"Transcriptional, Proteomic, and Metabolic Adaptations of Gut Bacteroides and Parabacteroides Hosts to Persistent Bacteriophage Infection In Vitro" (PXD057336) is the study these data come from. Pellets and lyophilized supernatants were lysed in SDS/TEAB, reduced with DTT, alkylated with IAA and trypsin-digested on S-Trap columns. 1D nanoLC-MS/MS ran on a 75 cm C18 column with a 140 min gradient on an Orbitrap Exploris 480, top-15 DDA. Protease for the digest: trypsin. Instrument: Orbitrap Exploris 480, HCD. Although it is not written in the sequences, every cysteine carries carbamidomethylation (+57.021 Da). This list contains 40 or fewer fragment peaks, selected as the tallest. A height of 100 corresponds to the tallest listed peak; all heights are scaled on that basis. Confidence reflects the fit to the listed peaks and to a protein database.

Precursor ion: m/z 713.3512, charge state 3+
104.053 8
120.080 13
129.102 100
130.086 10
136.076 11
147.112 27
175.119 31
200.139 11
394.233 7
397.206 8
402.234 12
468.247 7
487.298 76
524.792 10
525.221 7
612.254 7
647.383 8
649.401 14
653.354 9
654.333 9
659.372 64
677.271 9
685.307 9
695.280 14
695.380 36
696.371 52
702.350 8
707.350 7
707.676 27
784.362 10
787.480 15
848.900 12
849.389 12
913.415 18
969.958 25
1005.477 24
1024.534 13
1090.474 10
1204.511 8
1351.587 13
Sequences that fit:
1. KALEEMEGSDNFKPNTSIK (99%)
Modified residues: none | Formula: C91H148N24O33S | Theoretical neutral mass: 2137.0361 Da | Error: -2.0 ppm | Bonds covered: 12 of 18 | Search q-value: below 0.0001 | Protein: Chaperone protein DnaJ (dnaJ, A0A412XUR8) | Protein positions: 363-381 | Organism: Bacteroides intestinalis | Observed mass: 2137.032 Da | Residues the ladder does not order: G8-D10, P14-I18
Fragment matches: [(104.053, "Imm-M"), (120.080, "Imm-F"), (129.102, "y1-18"), (130.086, "y1-17"), (147.112, "y1"), (200.139, "b2"), (394.233, "y7(2+)"), (524.792, "y9(2+)"), (654.333, "y12(2+)"), (659.372, "y6"), (702.350, "b6"), (707.350, "precursor-18(3+)"), (707.676, "precursor-17(3+)"), (784.362, "y14(2+)"), (848.900, "y15(2+)"), (913.415, "y16(2+)"), (969.958, "y17(2+)"), (1005.477, "y18(2+)"), (1090.474, "b10"), (1204.511, "b11"), (1351.587, "b12")]